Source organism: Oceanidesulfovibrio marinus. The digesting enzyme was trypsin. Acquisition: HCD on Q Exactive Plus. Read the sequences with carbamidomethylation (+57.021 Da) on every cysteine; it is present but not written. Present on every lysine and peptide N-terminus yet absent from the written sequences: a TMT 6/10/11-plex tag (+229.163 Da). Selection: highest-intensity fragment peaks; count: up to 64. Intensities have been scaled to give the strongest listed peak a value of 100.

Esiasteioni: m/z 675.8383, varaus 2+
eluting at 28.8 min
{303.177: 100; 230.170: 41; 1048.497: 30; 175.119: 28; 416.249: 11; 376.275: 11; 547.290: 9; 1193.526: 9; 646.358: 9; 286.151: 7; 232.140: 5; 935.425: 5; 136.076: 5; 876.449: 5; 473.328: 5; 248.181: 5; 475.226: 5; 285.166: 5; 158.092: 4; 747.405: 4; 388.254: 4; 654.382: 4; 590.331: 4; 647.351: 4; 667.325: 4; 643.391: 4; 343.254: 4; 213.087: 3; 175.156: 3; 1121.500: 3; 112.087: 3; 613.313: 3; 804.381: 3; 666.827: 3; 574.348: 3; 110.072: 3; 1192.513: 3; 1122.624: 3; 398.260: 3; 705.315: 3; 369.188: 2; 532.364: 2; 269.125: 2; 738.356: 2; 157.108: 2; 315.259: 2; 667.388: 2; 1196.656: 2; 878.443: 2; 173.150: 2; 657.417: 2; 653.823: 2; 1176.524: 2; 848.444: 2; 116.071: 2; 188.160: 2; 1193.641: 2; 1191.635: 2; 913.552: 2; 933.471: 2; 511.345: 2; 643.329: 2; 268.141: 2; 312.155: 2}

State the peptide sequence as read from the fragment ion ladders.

With a charge of 2+, the precursor at m/z 675.8383 amounts to 1349.662 Da as a neutral molecule.

The y series is read from the C-terminus and starts from water plus a proton (19.018):
y1 175.119: +156.101 = R
y2 303.177: +128.058 = Q
y4 475.226: +172.049 = maybe D + G; order not shown
y6 705.315: +230.089 = maybe E + T, or M + V; order not shown
y7 804.381: +99.066 = V
y8 935.425: +131.044 = M
Remainder from the last y ion to MH+: 415.24 = W with the terminal +229.16

Reading from the N-terminal end, the b series starts at a proton (1.007):
b1 416.249: +415.242 = W with the terminal +229.16
b2 547.290: +131.041 = M
b3 646.358: +99.068 = V
b4 747.405: +101.047 = T
b5 876.449: +129.044 = E
b6 933.471: +57.022 = G
b7 1048.497: +115.026 = D
Last b ion to MH+ minus water: 284.16 = maybe Q + R; order not shown

matched_peptide = WMVTEGDQR; calculated_mass = 1349.660 Da.

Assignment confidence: 99%
Peak assignments:
112.087: imm. R-NH3
157.108: y1-H2O
158.092: y1-NH3
175.119: y1
230.170: intact tag
285.166: y2-H2O
286.151: y2-NH3
303.177: y2
388.254: a1
416.249: b1
475.226: y4
547.290: b2
646.358: b3
666.827: prec-H2O++
667.325: prec-NH3++
705.315: y6
747.405: b4
804.381: y7
876.449: b5
933.471: b6
935.425: y8
1048.497: b7